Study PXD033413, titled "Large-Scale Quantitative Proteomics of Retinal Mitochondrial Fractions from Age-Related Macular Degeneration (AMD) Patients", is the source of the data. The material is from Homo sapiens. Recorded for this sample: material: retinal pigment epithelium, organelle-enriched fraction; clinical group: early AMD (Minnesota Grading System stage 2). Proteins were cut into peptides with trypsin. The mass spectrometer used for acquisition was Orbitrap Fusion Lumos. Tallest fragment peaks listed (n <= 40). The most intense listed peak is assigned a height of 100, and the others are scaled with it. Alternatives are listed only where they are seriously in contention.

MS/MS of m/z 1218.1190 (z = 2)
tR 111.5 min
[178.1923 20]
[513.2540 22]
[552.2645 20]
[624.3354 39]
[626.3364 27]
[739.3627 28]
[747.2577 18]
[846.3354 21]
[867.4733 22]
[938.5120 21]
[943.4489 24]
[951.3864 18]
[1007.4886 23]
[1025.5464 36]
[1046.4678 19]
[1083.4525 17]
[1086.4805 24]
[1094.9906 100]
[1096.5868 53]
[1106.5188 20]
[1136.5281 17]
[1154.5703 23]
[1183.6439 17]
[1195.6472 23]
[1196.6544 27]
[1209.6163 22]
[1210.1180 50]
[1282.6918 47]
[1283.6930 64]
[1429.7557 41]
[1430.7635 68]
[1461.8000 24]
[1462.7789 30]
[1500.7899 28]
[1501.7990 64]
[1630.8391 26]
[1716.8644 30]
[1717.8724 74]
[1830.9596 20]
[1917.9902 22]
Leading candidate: KNFESLSEAFSVASAAAVLSHNR [0.99]
Modifications: none | Monoisotopic mass: 2434.2241 Da | Mass error: -0.3 ppm | Bond coverage: 11 of 22 | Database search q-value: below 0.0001 | Protein's organism: Homo sapiens | Precursor neutral mass: 2434.223 Da | Order taken from the database: K1-L6, S7-E8, A16-V18, S20-R23
Peaks accounted for:
* 513.2540 = y4
* 626.3364 = y5
* 867.4733 = y8
* 938.5120 = y9
* 1025.5464 = y10
* 1096.5868 = y11
* 1136.5281 = b10-NH3
* 1195.6472 = y12
* 1196.6544 = y12 isotope
* 1209.6163 = prec-NH3++
* 1210.1180 = prec-NH3++ isotope
* 1282.6918 = y13
* 1283.6930 = y13 isotope
* 1429.7557 = y14
* 1430.7635 = y14 isotope
* 1500.7899 = y15
* 1716.8644 = y17